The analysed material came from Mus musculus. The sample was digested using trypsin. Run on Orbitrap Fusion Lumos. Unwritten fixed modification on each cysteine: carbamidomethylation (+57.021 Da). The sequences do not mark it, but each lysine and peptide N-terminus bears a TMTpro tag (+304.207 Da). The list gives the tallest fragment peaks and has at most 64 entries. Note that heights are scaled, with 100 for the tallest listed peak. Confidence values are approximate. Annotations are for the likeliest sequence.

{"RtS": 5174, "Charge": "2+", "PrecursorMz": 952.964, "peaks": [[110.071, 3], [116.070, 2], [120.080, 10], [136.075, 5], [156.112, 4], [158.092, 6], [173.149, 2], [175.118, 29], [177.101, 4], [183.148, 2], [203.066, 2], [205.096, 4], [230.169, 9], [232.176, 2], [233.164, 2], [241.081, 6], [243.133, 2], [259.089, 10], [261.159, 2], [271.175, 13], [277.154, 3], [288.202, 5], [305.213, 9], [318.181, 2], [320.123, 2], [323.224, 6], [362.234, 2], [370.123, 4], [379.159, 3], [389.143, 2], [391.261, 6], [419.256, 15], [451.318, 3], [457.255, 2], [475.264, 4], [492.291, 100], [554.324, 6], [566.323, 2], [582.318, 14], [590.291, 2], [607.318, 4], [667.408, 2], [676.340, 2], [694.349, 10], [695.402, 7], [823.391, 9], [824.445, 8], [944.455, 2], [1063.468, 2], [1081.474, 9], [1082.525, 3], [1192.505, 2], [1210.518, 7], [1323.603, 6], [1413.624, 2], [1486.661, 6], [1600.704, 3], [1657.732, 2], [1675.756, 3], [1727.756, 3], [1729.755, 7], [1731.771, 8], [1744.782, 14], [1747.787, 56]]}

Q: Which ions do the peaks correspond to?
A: 175.118 y1; 288.202 y2; 492.291 y4; 607.318 y5; 694.349 y6; 823.391 y7; 1081.474 y9; 1210.518 y10; 1323.603 y11; 1486.661 y12; 419.256 b1; 582.318 b2; 695.402 b3; 824.445 b4; 1082.525 b6; 1413.624 b9; 158.092 y1-NH3; 271.175 y2-NH3; 475.264 y4-NH3; 590.291 y5-NH3; 676.340 y6-H2O; 1063.468 y9-H2O; 1192.505 y10-H2O; 1600.704 b11-NH3; 391.261 a1; 554.324 a2; 667.408 a3; 944.455 precursor-NH3++; 177.101 int(GF-CO); 203.066 int(SD); 205.096 int(GF); 233.164 int(FL-CO); 243.133 int(LE); 261.159 int(FL); 277.154 int(YL); 318.181 int(GFL); 320.123 int(DGF); 120.080 immonium F; 136.075 immonium Y; 305.213 whole tag

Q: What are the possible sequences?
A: NYLEEEESDGFLR
ID confidence: very strong